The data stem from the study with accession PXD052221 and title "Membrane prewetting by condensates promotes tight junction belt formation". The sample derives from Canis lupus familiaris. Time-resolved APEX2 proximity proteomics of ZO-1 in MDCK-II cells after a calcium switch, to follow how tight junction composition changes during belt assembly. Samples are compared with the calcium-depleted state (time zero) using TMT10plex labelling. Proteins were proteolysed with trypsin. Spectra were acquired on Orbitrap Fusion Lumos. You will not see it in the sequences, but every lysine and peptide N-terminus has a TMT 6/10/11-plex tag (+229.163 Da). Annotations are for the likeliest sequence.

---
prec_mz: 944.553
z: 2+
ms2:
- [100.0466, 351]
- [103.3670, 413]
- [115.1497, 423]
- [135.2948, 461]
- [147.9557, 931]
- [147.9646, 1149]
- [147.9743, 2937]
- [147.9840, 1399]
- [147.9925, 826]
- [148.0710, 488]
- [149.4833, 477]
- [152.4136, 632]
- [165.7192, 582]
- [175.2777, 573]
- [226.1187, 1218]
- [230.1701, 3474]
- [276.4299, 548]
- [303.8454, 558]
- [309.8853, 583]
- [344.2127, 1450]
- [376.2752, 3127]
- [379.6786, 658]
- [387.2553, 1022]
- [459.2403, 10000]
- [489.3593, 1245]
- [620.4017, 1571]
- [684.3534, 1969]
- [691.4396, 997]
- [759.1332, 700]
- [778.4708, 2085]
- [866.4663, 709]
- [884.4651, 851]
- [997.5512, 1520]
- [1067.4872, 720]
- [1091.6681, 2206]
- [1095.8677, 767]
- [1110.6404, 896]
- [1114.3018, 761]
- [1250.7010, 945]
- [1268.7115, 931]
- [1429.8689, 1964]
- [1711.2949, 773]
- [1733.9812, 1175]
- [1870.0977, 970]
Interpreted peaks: y1 = 376.28 | y2 = 489.36 | y3 = 620.40 | y4 = 691.44 | y5 = 778.47 | y8 = 1091.67 | y11 = 1429.87 | b1 = 344.21 | b2 = 459.24 | b4 = 684.35 | b6 = 884.47 | b7 = 997.55 | b8 = 1110.64 | b10 = 1268.71 | b6-H2O = 866.47 | b10-H2O = 1250.70 | int. PQ = 226.12 | whole tag = 230.17
Hits:
1. NDPQLSLISAMIK | very strong, 99%
Modified residues: only the fixed ones | Elemental formula: C78[13C]8H148N18[15N]2O24S | Calculated monoisotopic mass: 1887.0905 Da | Matched intensity: 64% | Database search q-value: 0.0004 | Observed mass: 1887.091 Da | Order taken from the database: P3-Q4